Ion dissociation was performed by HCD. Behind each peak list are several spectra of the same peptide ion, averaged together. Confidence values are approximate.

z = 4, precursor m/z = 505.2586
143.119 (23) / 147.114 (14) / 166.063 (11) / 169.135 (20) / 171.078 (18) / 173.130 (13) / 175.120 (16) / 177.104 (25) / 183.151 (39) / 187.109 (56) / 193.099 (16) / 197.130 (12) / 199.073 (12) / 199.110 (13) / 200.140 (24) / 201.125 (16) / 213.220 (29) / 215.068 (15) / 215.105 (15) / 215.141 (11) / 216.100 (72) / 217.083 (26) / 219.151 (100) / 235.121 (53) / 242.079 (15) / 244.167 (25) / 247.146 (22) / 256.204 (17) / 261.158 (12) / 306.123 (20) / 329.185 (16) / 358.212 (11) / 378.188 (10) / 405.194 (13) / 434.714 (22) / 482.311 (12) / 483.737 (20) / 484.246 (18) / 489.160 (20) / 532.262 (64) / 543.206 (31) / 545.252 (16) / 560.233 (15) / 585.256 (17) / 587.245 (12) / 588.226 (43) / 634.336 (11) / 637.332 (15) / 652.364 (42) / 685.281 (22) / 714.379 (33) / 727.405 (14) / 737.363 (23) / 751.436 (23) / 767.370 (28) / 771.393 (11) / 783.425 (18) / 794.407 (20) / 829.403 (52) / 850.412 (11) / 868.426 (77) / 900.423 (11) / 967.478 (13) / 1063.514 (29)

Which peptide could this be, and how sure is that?
* TNITDVTPIPHN(+0.98)GC(+57.02)RPPK, probability 99%

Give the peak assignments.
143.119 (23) none / 147.114 (14) y1 / 166.063 (11) none / 169.135 (20) none / 171.078 (18) none / 173.130 (13) none / 175.120 (16) none / 177.104 (25) none / 183.151 (39) none / 187.109 (56) none / 193.099 (16) none / 197.130 (12) none / 199.073 (12) b2-NH3 / 199.110 (13) none / 200.140 (24) none / 201.125 (16) none / 213.220 (29) none / 215.068 (15) none / 215.105 (15) none / 215.141 (11) none / 216.100 (72) b2 / 217.083 (26) none / 219.151 (100) none / 235.121 (53) none / 242.079 (15) none / 244.167 (25) y2 / 247.146 (22) none / 256.204 (17) none / 261.158 (12) none / 306.123 (20) none / 329.185 (16) b3 / 358.212 (11) none / 378.188 (10) none / 405.194 (13) none / 434.714 (22) none / 482.311 (12) none / 483.737 (20) y8++ / 484.246 (18) y8++ M+1 / 489.160 (20) none / 532.262 (64) y9++ / 543.206 (31) none / 545.252 (16) none / 560.233 (15) none / 585.256 (17) none / 587.245 (12) none / 588.226 (43) none / 634.336 (11) none / 637.332 (15) y11++ / 652.364 (42) none / 685.281 (22) none / 714.379 (33) y6 / 727.405 (14) none / 737.363 (23) none / 751.436 (23) none / 767.370 (28) none / 771.393 (11) none / 783.425 (18) none / 794.407 (20) none / 829.403 (52) y7 / 850.412 (11) none / 868.426 (77) none / 900.423 (11) none / 967.478 (13) none / 1063.514 (29) y9

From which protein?
Small ribosomal subunit protein uS11 (rpsK, P0A7R9), residues 108 to 125.

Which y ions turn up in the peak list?
y1, y2, y6, y7, y8, y9 and y11.